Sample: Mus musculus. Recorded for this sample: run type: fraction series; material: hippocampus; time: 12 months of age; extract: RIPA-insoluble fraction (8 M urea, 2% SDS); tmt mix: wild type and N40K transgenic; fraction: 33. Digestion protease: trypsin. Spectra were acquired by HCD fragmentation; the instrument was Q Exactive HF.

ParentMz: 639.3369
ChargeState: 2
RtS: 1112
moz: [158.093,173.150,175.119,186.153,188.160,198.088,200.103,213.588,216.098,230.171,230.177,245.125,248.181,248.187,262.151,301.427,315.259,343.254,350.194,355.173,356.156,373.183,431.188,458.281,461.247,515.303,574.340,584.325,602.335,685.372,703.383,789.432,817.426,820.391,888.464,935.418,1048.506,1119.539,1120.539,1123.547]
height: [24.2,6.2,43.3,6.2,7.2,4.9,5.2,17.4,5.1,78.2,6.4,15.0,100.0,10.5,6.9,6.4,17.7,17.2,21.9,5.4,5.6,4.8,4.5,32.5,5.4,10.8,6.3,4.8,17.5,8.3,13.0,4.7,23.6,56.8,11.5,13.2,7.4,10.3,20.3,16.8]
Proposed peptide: (tmt)-LDGSTNAQSR
Match confidence: high
Monoisotopic mass: 1276.6574 Da
Mass error: +1.4 ppm
Bond coverage: 9 of 9
Order taken from the database: none
Assigned peaks:
mz,ion
230.17,whole tag
820.39,y8
175.12,y1
458.28,b2
158.09,y1-NH3
817.43,b6
315.26,a1
602.34,b4
343.25,b1
245.13,y2-NH3
935.42,y9
703.38,b5
888.46,b7
515.30,b3
685.37,b5-H2O
262.15,y2
574.34,a4
461.25,y4
200.10,internal-AQ
216.10,internal-TN
198.09,internal-TN-H2O
584.33,b4-H2O
373.18,y3-NH3
789.43,a6